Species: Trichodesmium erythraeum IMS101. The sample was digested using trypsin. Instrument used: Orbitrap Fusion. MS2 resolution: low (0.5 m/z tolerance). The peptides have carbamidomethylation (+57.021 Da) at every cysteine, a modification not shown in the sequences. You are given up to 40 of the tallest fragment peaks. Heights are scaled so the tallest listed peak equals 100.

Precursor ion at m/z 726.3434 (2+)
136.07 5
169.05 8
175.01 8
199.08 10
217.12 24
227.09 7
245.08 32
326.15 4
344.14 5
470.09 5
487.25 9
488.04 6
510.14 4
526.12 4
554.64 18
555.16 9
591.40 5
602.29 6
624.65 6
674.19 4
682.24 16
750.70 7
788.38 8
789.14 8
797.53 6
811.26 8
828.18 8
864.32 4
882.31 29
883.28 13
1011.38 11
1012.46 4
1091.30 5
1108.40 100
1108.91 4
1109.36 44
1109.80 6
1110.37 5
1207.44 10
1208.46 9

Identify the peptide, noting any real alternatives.
  FPVPEAETYQDR, 0.99

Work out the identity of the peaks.
136.07 imm. Y, 175.01 y1, 217.12 a2, 227.09 b2-H2O, 245.08 b2, 326.15 b3-H2O, 344.14 b3, 554.64 y9++, 682.24 y5, 811.26 y6, 864.32 y7-H2O, 882.31 y7, 883.28 y7 isotope, 1011.38 y8, 1012.46 y8 isotope, 1091.30 y9-NH3, 1108.40 y9, 1207.44 y10, 1208.46 y10 isotope

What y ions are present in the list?
y1, y5, y6, y7, y8, y9 and y10.

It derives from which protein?
Metal-dependent phosphohydrolase (Tery_2317, Q112N4), residues 170 to 181.